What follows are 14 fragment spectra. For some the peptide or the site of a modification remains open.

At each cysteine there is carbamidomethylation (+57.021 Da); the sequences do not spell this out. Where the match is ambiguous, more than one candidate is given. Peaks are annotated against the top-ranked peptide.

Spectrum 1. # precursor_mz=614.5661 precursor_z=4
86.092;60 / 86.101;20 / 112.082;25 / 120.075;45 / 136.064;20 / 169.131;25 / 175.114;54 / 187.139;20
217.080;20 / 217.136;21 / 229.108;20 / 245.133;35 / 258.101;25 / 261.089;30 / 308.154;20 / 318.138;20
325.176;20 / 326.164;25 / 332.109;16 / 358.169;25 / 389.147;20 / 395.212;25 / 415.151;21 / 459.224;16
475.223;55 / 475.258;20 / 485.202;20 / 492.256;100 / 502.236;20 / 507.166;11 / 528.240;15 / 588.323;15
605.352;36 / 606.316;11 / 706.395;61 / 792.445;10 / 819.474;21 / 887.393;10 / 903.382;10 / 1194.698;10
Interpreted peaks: 395.21: y3 +GYR, 492.26: y4 +P, 605.35: y5 +L, 706.40: y6 +T, 819.47: y7 +L, 245.13: b2 +LM, 502.24: b4 +EQ, 475.22: y4-NH3, 588.32: y5-NH3, 475.26: y8-NH3(2+), 485.20: b4-NH3, 217.14: a2, 332.11: internal SDE
Candidate: LMEQITTSDELIDFLTLPGYR (90%)
Monoisotopic mass: 2454.2352 Da; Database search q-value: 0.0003; Observed mass: 2454.235 Da

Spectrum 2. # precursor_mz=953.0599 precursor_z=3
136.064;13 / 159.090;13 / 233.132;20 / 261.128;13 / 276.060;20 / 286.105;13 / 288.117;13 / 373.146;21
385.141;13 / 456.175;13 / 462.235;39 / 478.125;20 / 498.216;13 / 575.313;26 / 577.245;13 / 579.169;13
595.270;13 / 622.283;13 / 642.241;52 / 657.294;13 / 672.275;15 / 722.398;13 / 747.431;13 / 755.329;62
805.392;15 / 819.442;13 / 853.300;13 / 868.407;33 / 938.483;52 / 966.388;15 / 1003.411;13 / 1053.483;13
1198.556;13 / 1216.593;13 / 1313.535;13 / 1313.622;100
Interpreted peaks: 462.24: y4, 575.31: y5 +I, 1053.48: y9, 1313.62: y11 +PY, 657.29: y11(2+), 853.30: b8, 966.39: b9 +I, 1198.56: y10-H2O, 385.14: b4-H3PO4, 456.18: b5-H3PO4, 642.24: b7-H3PO4, 755.33: b8-H3PO4, 868.41: b9-H3PO4, 288.12: internal TGE, 478.13: internal SDCD
Candidate: T[+79.9663]DADAADLITSDCDPYDSEFITGER (90%)
Monoisotopic mass: 2856.1321 Da; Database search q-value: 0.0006; Observed mass: 2856.158 Da

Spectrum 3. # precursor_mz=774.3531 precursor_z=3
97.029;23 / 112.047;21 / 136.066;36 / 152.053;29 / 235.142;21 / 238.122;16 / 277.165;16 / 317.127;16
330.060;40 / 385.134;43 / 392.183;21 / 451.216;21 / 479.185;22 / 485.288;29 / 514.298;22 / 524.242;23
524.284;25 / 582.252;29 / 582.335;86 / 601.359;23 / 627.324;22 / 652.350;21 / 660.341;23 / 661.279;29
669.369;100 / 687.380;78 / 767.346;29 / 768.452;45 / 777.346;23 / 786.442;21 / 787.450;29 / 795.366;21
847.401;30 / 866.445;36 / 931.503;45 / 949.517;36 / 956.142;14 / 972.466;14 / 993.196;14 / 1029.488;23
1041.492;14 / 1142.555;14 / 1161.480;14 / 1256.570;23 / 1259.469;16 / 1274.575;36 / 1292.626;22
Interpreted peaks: 767.35: y6, 1029.49: y8 +YV, 1142.56: y9 +I, 795.37: b8, 485.29: y4-H3PO4, 582.34: y5-H3PO4, 669.37: y6-H3PO4, 931.50: y8-H3PO4, 847.40: y15-NH3(2+), 777.35: b8-H2O, 1161.48: b12-H2O, 1274.58: b13-H2O, 385.13: internal GPDD, 392.18: internal DIY, 451.22: internal SSYL
Candidate: SADSSYLAGPDDIYVSPS[+79.9663]QIR (75%) or SADSSYLAGPDDIYVS[+79.9663]PSQIR (10%) or other (15%)
Observed mass: 2320.037 Da

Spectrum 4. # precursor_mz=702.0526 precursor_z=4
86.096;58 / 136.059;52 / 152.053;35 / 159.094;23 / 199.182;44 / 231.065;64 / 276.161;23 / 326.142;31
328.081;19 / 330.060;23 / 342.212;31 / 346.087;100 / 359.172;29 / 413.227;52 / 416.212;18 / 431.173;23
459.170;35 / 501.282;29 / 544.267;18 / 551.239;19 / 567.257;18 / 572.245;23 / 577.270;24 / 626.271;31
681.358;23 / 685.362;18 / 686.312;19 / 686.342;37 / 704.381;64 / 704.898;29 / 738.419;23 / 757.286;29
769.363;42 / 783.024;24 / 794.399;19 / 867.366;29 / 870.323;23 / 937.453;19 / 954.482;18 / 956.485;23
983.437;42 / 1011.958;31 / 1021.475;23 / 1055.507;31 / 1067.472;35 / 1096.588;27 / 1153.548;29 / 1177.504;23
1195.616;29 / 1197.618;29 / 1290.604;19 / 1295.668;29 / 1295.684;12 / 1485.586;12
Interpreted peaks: 413.23: y3 +HTR, 686.31: y6 +GTD, 626.27: y10(2+), 783.02: y20(3+), 231.07: b2 +DD, 346.09: b3 +D, 459.17: b4 +I, 572.25: b5 +L, 769.36: y7-H3PO4, 1153.55: y10-H3PO4, 577.27: y10-H3PO4(2+), 1011.96: y18-H3PO4(2+), 328.08: b3-H2O, 86.10: imm(L/I), 159.09: imm(W)
Candidate: DDDILILTADHGCDPTWT[+79.9663]GTDHTR (75%) or DDDILILTADHGCDPTWTGT[+79.9663]DHTR (5%) or DDDILILTADHGCDPT[+79.9663]WTGTDHTR (5%)
Observed mass: 2804.181 Da

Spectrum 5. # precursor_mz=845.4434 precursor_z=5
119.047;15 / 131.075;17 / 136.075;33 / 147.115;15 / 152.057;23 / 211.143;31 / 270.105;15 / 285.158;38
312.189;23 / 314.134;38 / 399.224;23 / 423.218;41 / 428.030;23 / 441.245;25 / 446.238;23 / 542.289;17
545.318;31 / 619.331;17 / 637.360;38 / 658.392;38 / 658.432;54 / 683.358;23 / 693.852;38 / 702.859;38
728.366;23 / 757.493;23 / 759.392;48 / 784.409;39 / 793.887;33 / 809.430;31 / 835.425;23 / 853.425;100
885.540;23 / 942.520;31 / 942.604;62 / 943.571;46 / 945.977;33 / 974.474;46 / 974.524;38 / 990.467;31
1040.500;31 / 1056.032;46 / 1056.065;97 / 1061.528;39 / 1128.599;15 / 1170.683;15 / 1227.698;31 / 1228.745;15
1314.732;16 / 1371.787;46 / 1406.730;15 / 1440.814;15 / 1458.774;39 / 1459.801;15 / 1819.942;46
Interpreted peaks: 147.12: y1 +K, 757.49: y7, 885.54: y8 +Q, 1170.68: y11 +DLG, 1227.70: y12 +G, 1314.73: y13 +S, 1458.77: y15 +SG, 853.43: b7, 990.47: b8 +H, 1061.53: b9 +A, 702.86: b12(2+) +LTE, 759.39: b13(2+) +L, 1819.94: b16 +STN, 945.98: b17(2+) +A, 974.47: b18(2+) +G, 1056.03: b19(2+) +Y, 835.43: b7-H2O, 693.85: b12-H2O(2+), 793.89: b14-H2O(2+), 285.16: internal GQV, 399.22: internal LVDA, 542.29: internal PITET, 136.08: imm(Y)
Candidate: RISEETHHALTELSTNAGYPITETLSGSGDLGQVLVDAIK (90%)
Monoisotopic mass: 4222.1394 Da; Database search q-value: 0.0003; Observed mass: 4222.181 Da

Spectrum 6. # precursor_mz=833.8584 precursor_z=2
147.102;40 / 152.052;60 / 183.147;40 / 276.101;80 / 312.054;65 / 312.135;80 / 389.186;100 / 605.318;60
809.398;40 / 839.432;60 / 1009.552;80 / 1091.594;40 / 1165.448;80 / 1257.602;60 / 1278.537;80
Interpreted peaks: 1165.45: y10, 1278.54: y11 +I, 276.10: b2 +M[+15.9949]Q, 389.19: b3 +L
Candidate: M[+15.9949]QLIGGTWY[+79.9663]GGEMK (60%) or other (40%)
Observed mass: 1665.702 Da

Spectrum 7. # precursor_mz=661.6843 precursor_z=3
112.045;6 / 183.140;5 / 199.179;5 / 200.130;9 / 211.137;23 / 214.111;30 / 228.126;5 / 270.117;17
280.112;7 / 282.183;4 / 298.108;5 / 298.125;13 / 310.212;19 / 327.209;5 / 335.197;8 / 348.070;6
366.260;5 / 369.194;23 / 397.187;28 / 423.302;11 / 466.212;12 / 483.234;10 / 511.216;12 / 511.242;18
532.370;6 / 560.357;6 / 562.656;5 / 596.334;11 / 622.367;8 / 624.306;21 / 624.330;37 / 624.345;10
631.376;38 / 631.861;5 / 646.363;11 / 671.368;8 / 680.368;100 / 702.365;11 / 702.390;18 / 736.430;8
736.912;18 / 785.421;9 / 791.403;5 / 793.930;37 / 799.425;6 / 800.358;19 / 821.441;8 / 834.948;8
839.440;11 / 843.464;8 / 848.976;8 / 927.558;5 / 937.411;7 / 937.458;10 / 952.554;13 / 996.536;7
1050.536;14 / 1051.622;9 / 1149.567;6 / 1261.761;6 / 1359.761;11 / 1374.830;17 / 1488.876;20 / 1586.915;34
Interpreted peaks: 335.20: y3 +STK, 800.36: y8, 937.41: y9 +H, 1149.57: y11 +VL, 680.37: y13(2+) +PL, 736.91: y14(2+) +L, 793.93: y15(2+) +N, 843.46: y16(2+) +V, 298.13: b2 +[-17.0265]-QW, 397.19: b3 +V, 511.24: b4 +N, 624.31: b5 +L, 702.39: y8-H3PO4, 839.44: y9-H3PO4, 1261.76: y13-H3PO4, 631.38: y13-H3PO4(2+), 671.37: y13-H2O(2+), 1374.83: y14-H3PO4, 1488.88: y15-H3PO4, 785.42: y15-NH3(2+), 834.95: y16-NH3(2+), 280.11: b2-H2O, 369.19: a3, 423.30: internal LPLV, 560.36: internal PLVLH
Candidate: [-17.0265]-QWVNLPLVLHGAS[+79.9663]GLSTK (75%) or [-17.0265]-QWVNLPLVLHGASGLST[+79.9663]K (5%) or [-17.0265]-QWVNLPLVLHGASGLS[+79.9663]TK (5%)
Observed mass: 1982.031 Da

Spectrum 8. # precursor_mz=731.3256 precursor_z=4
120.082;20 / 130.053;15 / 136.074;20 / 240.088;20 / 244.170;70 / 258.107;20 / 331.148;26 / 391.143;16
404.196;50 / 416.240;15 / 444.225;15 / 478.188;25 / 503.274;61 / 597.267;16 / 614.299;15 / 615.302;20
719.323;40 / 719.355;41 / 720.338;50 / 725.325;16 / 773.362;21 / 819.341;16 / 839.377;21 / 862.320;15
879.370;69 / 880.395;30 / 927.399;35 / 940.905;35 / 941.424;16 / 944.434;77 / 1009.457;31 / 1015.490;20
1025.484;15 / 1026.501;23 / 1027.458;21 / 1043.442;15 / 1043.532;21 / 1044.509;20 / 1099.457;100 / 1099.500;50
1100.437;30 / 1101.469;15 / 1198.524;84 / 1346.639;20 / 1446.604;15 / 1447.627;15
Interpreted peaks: 244.17: y2 +PK, 404.20: y3 +C, 503.27: y4 +V, 879.37: y7 +CSE, 1099.46: y9 +GY, 1198.52: y10 +V, 331.15: b3 +MAQ, 444.23: b4 +L, 773.36: b7 +NSQ, 944.43: b9 +NG, 614.30: y5-H2O, 927.40: b9-NH3, 1025.48: b10-H2O, 120.08: imm(F), 136.07: imm(Y)
Candidate: MAQLNSQNGVWSCTFVGYCSEVCPK (90%)
Monoisotopic mass: 2921.2605 Da; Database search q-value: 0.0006; Observed mass: 2921.273 Da

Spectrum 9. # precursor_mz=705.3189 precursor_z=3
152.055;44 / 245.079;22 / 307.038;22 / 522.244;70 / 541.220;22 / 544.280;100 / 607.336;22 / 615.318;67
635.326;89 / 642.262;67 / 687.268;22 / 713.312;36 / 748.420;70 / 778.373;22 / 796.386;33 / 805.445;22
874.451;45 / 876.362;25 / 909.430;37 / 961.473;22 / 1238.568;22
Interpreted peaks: 541.22: y4, 642.26: y5 +T, 876.36: y7 +YA, 522.24: b5, 635.33: b6 +I, 748.42: b7 +I, 805.45: b8 +G, 544.28: y5-H3PO4, 615.32: y6-H3PO4, 778.37: y7-H3PO4, 909.43: y8-H3PO4, 874.45: b9-H2O, 961.47: b10-H2O, 607.34: a6
Candidate: AANHQIIGSSQMYATAQS[+79.9663]R (95%)
Monoisotopic mass: 2112.9412 Da; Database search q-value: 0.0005; Observed mass: 2112.935 Da

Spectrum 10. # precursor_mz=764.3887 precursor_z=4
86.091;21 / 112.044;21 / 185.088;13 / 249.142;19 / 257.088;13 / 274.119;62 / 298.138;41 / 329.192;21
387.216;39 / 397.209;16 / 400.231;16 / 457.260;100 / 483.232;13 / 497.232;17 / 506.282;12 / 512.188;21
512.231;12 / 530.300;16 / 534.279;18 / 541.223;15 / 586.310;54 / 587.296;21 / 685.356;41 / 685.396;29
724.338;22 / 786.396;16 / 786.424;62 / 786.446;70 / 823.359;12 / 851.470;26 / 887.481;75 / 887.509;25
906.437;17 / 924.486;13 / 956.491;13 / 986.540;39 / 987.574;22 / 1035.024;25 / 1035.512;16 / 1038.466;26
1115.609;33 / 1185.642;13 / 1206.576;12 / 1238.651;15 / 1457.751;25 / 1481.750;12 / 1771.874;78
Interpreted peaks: 329.19: y3 +GPR, 400.23: y4 +A, 457.26: y5 +G, 685.36: y7 +VE, 786.42: y8 +T, 887.48: y9 +T, 986.54: y10 +V, 274.12: b2 +IC, 387.22: b3 +L, 534.28: b4 +F, 1771.87: b16, 506.28: a4, 397.21: internal PAEV
Candidate: ICLFTVSDDGHLVAQDPAEVTTVEGAGPR (90%)
Monoisotopic mass: 3053.4764 Da; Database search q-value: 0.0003; Observed mass: 3053.526 Da

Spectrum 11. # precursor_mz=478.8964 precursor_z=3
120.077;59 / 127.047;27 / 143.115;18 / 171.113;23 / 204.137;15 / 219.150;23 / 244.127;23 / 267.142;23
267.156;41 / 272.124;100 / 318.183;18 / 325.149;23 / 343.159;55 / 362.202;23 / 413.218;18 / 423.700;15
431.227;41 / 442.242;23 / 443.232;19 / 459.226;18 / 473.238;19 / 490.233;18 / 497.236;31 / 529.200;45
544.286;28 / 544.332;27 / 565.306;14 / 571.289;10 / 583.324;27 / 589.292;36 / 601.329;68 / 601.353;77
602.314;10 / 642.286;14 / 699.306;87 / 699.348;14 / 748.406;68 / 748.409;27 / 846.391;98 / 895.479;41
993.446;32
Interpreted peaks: 204.14: y2 +GK, 362.20: y4 +GT, 529.20: y5 +S[+79.9663], 642.29: y6 +L, 699.31: y7 +G, 993.45: y9 +FF, 272.12: b3 +GDV, 343.16: b4 +A, 589.29: b6 +VF, 431.23: y5-H3PO4, 601.33: y7-H3PO4, 748.41: y8-H3PO4, 895.48: y9-H3PO4, 325.15: b4-H2O, 571.29: b6-H2O, 244.13: a3, 171.11: internal VA, 318.18: internal AVF
Candidate: GDVAVFFGLS[+79.9663]GTGK (80%) or GDVAVFFGLSGT[+79.9663]GK (15%)
Observed mass: 1433.667 Da

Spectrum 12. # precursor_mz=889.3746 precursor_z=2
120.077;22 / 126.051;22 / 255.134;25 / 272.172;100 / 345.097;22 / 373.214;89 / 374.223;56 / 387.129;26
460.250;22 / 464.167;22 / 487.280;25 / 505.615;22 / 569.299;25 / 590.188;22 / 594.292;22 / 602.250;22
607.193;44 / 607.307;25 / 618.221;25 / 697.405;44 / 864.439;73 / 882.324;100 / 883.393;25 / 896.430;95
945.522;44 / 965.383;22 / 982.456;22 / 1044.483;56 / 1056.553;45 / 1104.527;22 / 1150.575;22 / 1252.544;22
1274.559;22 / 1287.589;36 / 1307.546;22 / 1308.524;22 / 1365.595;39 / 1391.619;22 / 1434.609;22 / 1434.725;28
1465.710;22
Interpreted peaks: 272.17: y2 +PR, 373.21: y3 +T, 896.43: y8, 607.19: b6, 882.32: b8 +QF, 697.41: y7-H3PO4, 945.52: y9-H3PO4, 965.38: b9-H2O, 1307.55: b13-H3PO4
Candidate: DGGDFDQFTGAT[+79.9663]ITPR (50%) or DGGDFDQFTGATIT[+79.9663]PR (35%) or other (15%)
Observed mass: 1776.735 Da

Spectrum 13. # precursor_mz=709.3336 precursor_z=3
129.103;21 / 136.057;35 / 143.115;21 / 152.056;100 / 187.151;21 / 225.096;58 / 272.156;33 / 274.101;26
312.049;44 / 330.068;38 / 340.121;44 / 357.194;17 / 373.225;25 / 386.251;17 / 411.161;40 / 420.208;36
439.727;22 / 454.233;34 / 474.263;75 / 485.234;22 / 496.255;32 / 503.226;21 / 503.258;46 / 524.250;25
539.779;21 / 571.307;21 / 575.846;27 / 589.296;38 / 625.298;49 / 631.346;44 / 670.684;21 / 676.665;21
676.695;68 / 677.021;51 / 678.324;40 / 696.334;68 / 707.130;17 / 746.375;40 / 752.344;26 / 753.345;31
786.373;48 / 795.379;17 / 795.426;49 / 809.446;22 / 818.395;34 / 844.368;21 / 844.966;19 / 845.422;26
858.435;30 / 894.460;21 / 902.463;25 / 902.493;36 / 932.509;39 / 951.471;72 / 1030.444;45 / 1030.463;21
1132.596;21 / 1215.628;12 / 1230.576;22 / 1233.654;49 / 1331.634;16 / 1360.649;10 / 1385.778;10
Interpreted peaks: 420.21: y4, 1030.44: y9, 1230.58: y11 +SL, 1331.63: y12 +T, 858.44: y16(2+), 951.47: y18(2+) +DA, 225.10: b2 +SH, 340.12: b3 +D, 411.16: b4 +A, 524.25: b5 +L, 625.30: b6 +T, 696.33: b7 +A, 129.10: y1-H2O, 503.26: y5-H3PO4, 631.35: y6-H3PO4, 746.38: y7-H3PO4, 845.42: y8-H3PO4, 1132.60: y11-H3PO4, 1233.65: y12-H3PO4, 809.45: y16-H3PO4(2+), 844.97: y17-H3PO4(2+), 902.46: y18-H3PO4(2+), 678.32: b7-H2O, 439.73: b9-H2O(2+), 539.78: b11-H2O(2+), 496.26: a5, 676.70: parent-H3PO4(3+)
Candidate: SHDALTAVTSLSVDKT[+79.9663]SGEK (55%) or SHDALTAVTSLSVDKTS[+79.9663]GEK (35%)
Observed mass: 2124.979 Da

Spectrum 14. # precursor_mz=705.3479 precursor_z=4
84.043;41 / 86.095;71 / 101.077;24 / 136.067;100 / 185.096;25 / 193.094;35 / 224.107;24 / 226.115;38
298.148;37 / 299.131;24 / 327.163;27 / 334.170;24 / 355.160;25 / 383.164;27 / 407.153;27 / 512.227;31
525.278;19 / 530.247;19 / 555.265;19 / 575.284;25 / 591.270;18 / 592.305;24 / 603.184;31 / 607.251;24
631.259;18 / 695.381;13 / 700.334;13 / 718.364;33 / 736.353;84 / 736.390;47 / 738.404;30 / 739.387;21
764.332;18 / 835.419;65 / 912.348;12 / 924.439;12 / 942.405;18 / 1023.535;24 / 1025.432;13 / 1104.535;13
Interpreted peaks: 592.31: y5, 736.35: y7 +GS, 835.42: y8 +V, 334.17: b3 +GYL, 575.28: y5-NH3, 591.27: b6-H2O, 193.09: a2, 86.10: imm(L/I)
Candidate: GYLMSGDLVIVTQGDVM[+15.9949]STVGSTNTTR (35%) or GYLM[+15.9949]SGDLVIVTQGDVMSTVGSTNTTR (25%) or other (40%)
Observed mass: 2817.362 Da

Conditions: Species of origin: Escherichia coli. The enzyme used for digestion was trypsin. What were the spectra measured on? TripleTOF 5600.